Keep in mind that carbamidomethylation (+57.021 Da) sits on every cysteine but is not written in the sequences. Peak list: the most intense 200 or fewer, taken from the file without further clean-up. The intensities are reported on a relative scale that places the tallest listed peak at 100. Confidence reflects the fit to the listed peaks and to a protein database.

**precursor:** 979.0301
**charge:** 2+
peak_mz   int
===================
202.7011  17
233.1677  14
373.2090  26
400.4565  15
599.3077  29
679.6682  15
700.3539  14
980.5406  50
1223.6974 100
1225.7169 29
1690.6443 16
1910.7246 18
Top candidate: LFDASSLPLISITPEPEK
Posterior probability: 0.60
Measured neutral mass: 1956.046 Da
Fragment assignments: 233.1677 -> a(2), 373.2090 -> y(3), 599.3077 -> y(5), 700.3539 -> y(6), 1223.6974 -> y(11)

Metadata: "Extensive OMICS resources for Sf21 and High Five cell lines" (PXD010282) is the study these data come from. Species listed for the study: Spodoptera frugiperda and Trichoplusia ni. Recorded for this sample: strain: High Five; material: cells; extract: tryptic peptides, high pH reversed-phase prefractionated; method: MaxQuant Andromeda peak list, HCD FTMS. Cleavage enzyme: trypsin. Processing: isotope clusters collapsed and converted to charge 1; other peaks left as measured.